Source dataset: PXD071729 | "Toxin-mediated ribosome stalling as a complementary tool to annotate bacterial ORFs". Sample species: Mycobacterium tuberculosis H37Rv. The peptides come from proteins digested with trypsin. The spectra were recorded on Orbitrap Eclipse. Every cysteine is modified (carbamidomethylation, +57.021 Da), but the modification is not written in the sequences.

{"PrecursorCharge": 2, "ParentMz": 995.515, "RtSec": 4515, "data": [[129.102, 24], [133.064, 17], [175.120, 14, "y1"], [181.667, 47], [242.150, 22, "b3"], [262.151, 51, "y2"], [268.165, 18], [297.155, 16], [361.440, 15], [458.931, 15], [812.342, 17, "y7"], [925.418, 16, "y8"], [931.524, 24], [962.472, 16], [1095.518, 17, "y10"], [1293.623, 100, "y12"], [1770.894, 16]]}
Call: AGLAAGQKPTAVIFGCADSR [probable]
Modifications: only the fixed ones | Chemical formula: C85H140N26O27S | Backbone bonds with an ion: 7 of 19 | Protein: Carbonic anhydrase 2 (mtcA2, P9WPJ9) | Protein positions: 36-55 | Organism: Mycobacterium tuberculosis | Neutral mass: 1989.015 Da | Residues the ladder does not order: A1-L3, A4-K8, P9-T10, A11-V12, F14-D18